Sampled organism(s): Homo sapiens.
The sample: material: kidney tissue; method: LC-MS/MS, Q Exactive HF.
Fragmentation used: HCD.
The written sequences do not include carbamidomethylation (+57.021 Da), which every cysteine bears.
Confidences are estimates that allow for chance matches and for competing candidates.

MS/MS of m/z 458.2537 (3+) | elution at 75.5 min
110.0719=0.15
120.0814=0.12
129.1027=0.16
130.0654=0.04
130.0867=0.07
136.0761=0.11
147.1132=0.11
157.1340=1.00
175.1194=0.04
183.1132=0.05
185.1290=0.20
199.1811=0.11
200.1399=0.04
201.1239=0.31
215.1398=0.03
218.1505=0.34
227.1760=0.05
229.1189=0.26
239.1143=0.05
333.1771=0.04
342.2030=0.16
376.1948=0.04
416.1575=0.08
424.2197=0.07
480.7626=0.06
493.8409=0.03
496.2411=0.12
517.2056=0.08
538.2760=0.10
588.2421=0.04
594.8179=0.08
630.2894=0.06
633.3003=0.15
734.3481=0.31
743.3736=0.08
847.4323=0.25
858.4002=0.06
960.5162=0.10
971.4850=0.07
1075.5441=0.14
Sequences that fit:
1) AIIDILTHYDAK, probability 99%
Mods: none | Formula: C63H101N15O19 | Theoretical neutral mass: 1371.7398 Da | Backbone bonds with an ion: 10 of 11 | Neutral mass: 1371.739 Da
Peak annotations:
H immonium	110.07
y1-H2O	129.10
y1-NH3	130.09
Y immonium	136.08
y1	147.11
a2	157.13
b2	185.13
internal II-CO	199.18
y2-H2O	200.14
y2-NH3	201.12
internal LT	215.14
y2	218.15
internal II	227.18
internal ID	229.12
internal TH	239.11
y3	333.18
internal IID	342.20
internal HYD	416.16
y7(2+)	424.22
y8(2+)	480.76
y4	496.24
internal THYD	517.21
y9(2+)	538.28
y10(2+)	594.82
y5	633.30
y6	734.35
y7	847.43
y8	960.52
y9	1075.54